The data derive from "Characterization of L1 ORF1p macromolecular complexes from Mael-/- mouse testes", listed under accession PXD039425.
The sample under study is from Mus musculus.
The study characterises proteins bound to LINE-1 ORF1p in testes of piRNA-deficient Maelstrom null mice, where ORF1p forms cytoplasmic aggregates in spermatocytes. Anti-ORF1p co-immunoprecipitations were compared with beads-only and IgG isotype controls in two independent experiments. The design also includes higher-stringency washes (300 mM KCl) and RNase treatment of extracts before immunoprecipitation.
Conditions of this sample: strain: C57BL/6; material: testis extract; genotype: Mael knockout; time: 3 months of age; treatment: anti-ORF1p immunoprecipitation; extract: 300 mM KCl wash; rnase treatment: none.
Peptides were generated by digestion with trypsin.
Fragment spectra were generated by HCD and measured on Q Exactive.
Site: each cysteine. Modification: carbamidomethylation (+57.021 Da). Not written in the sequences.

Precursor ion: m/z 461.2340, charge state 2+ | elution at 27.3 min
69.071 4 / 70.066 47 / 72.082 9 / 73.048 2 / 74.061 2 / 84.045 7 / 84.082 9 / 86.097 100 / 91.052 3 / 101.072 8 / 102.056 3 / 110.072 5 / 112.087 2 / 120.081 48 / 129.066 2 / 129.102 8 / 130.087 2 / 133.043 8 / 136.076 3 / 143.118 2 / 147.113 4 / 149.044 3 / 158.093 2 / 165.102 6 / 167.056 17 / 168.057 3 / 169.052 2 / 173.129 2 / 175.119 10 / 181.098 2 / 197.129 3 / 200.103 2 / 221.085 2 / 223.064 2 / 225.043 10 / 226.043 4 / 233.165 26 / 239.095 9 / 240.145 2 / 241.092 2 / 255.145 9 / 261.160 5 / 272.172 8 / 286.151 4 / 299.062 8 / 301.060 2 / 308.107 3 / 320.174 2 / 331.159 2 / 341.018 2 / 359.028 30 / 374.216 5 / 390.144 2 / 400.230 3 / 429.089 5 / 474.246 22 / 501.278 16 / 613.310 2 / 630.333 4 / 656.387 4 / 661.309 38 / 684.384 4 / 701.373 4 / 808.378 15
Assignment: IFCTQPR (confident, 99%)
Modified residues: only the fixed ones | Elemental formula: C40H64N12O11S | Precursor mass error: -0.4 ppm | Cleavages seen: 6 of 6 | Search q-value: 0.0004 | From protein: 3'-5' RNA helicase YTHDC2 (Ythdc2, B2RR83) | Protein's organism: Mus musculus | Observed mass: 920.453 Da
Peak labels:
m/z 70.07: imm. P
m/z 74.06: imm. T
m/z 84.05: imm. Q-NH3
m/z 86.10: imm. L/I
m/z 101.07: imm. Q
m/z 112.09: imm. R-NH3
m/z 120.08: imm. F
m/z 133.04: imm. C(cam)
m/z 158.09: y1-NH3
m/z 175.12: y1
m/z 233.17: a2
m/z 255.15: y2-NH3
m/z 261.16: b2
m/z 272.17: y2
m/z 308.11: int FC
m/z 331.16: y5++
m/z 390.14: int CTQ
m/z 400.23: y3
m/z 501.28: y4
m/z 661.31: y5
m/z 808.38: y6